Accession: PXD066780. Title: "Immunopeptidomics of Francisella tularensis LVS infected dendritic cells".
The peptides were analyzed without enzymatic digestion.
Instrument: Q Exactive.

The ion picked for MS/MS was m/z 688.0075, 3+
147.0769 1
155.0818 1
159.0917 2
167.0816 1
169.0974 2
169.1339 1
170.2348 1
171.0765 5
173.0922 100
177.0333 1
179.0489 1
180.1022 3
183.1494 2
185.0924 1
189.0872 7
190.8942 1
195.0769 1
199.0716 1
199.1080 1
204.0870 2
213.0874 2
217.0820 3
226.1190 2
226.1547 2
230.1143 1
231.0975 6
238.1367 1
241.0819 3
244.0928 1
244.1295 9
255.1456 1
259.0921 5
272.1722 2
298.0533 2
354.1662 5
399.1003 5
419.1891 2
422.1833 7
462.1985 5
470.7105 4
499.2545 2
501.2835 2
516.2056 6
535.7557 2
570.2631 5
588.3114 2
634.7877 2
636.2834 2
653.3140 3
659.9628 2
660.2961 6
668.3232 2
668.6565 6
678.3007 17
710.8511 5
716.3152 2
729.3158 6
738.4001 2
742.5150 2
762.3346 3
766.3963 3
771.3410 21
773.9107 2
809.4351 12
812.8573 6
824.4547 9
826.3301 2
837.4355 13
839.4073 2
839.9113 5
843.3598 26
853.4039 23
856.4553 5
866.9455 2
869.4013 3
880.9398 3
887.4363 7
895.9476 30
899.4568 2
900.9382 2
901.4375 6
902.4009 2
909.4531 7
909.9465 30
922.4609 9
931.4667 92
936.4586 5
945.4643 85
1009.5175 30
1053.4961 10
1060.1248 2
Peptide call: EDRDVNNPLPNRGGNGLAPG (good, 90%)
Mods: none | Chemical formula: C84H136N30O31 | Monoisotopic mass: 2060.9988 Da | Mass error: +0.9 ppm | Matched intensity: 50% | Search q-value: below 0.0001 | Species: Mus musculus | Precursor neutral mass: 2061.001 Da
What each peak is:
m/z 173.09: y2
m/z 945.46: b18²⁺
m/z 1009.52: y11
m/z 909.95: b17²⁺
m/z 843.36: b7
m/z 853.40: b16²⁺
m/z 1053.50: b9
m/z 244.13: y3
m/z 422.18: b7²⁺
m/z 729.32: b6
m/z 516.21: b4
m/z 901.44: b17-NH3²⁺
m/z 936.46: b18-H2O²⁺
m/z 710.85: b12²⁺
m/z 462.20: b8-NH3²⁺
m/z 470.71: b8²⁺
m/z 217.08: a2
m/z 826.33: b7-NH3
m/z 169.10: int AP
m/z 226.12: y3-H2O
m/z 900.94: b17-H2O²⁺
m/z 773.91: y16²⁺
m/z 155.08: y2-H2O